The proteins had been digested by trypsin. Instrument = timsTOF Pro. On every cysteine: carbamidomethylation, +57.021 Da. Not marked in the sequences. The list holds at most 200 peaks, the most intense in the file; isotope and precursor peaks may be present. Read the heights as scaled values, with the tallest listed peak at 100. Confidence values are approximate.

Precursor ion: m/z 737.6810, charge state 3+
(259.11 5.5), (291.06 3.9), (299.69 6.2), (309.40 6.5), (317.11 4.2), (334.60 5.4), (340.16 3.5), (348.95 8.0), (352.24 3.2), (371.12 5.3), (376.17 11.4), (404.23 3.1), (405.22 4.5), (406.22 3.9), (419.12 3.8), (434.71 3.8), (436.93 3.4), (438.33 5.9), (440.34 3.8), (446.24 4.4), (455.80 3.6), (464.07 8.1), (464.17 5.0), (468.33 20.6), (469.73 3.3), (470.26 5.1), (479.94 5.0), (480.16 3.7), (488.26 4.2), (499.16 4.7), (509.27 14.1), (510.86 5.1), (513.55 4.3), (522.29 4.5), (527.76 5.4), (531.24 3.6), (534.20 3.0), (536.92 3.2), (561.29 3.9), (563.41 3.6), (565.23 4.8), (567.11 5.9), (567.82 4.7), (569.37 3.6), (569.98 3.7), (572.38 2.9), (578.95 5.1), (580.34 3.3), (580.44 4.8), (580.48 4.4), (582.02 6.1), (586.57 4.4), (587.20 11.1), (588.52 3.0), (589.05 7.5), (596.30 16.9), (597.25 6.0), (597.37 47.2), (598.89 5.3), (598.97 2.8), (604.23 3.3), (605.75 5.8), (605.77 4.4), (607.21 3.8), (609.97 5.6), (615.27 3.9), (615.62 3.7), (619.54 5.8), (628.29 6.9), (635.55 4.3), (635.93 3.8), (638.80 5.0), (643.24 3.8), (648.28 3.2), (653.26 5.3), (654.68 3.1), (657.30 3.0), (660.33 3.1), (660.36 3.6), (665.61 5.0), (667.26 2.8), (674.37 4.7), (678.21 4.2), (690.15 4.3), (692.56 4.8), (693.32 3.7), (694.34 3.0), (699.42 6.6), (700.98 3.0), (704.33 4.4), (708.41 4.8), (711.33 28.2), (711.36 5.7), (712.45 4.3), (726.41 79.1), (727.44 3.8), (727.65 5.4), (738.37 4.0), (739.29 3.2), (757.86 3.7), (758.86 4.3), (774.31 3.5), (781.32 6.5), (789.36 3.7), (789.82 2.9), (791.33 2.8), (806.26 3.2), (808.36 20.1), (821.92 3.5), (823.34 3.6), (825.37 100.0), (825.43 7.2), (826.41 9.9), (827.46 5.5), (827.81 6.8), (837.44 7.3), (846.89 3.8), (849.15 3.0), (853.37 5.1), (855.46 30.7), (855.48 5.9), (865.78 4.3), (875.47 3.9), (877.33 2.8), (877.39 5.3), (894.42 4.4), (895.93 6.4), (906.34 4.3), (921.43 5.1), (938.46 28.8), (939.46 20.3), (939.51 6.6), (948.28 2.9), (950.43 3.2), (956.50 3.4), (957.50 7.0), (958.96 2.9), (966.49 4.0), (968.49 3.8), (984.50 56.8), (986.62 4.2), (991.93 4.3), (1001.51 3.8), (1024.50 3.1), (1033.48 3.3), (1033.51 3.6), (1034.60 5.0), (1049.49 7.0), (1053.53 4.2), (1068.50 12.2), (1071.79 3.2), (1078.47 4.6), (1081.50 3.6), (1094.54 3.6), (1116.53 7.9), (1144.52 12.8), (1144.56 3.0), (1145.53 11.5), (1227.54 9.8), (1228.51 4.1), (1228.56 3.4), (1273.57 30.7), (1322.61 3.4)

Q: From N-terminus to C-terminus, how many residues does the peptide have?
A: 18 residues long.

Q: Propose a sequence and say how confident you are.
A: RVLVEEEECELNDSSQFK [secure, 99%]

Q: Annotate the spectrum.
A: 317.11 = internal NDS | 352.24 = b3-NH3 | 419.12 = internal EEC | 468.33 = b4 | 469.73 = y8^2 | 509.27 = y4 | 569.37 = a5 | 580.34 = b5-NH3 | 596.30 = y5 | 597.37 = b5 | 605.75 = y10-NH3^2 | 628.29 = b10-H2O^2 | 693.32 = y6-H2O | 711.33 = y6 | 726.41 = b6 | 808.36 = b13^2 | 825.37 = y7 | 837.44 = b7-H2O | 855.46 = b7 | 921.43 = y8-NH3 | 938.46 = y8 | 939.46 = y8 M+1 | 950.43 = b16-H2O^2 | 966.49 = b8-H2O | 984.50 = b8 | 1049.49 = y9-H2O | 1116.53 = a9 | 1144.52 = b9 | 1145.53 = b9 M+1 | 1227.54 = y10 | 1273.57 = b10

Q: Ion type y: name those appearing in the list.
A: y4, y5, y6, y7, y8 and y10.

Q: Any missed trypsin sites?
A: It contains 1, located after R1.